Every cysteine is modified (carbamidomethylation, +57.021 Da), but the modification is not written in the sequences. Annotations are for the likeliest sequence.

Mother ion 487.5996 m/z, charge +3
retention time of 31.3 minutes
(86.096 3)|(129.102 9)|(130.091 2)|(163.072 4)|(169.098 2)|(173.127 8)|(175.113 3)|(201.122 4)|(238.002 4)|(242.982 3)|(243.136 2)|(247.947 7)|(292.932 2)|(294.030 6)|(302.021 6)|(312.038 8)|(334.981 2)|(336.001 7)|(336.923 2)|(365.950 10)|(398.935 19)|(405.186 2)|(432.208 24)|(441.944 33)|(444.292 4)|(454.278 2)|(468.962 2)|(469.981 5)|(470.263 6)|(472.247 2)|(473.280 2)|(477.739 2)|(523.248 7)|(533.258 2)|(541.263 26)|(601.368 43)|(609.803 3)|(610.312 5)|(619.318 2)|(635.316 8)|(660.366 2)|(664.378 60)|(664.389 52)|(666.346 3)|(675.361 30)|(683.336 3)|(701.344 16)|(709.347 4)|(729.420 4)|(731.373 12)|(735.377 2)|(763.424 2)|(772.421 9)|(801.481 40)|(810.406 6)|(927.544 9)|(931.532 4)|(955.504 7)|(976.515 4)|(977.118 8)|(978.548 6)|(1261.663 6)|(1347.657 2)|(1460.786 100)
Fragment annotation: [(472.25, "y4"), (635.32, "y5"), (763.42, "y6"), (1261.66, "y11"), (1460.79, "p"), (86.10, "imm L/I")]
Top hit: AKELAGQKYEAPR (fairly high, 90%)
Chemical formula: C64H105N19O20
Bonds covered: 4 of 12
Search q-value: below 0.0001
Precursor neutral mass: 1459.777 Da
Another precursor seems to contribute: EAAPATPATGS (2+, m/z 486.74): y2 163.07, y5 432.21, y6 533.26, b6 541.26, y8 701.34, b8 709.35

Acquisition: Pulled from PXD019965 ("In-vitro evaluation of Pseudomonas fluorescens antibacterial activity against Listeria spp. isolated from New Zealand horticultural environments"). Sample organism: Pseudomonas fluorescens. Experimental condition: material: cells; medium: BHI broth; time: 24 h growth; extract: whole-cell lysate, tryptic digest. Digestion enzyme: trypsin. The peptides were measured on TripleTOF 6600.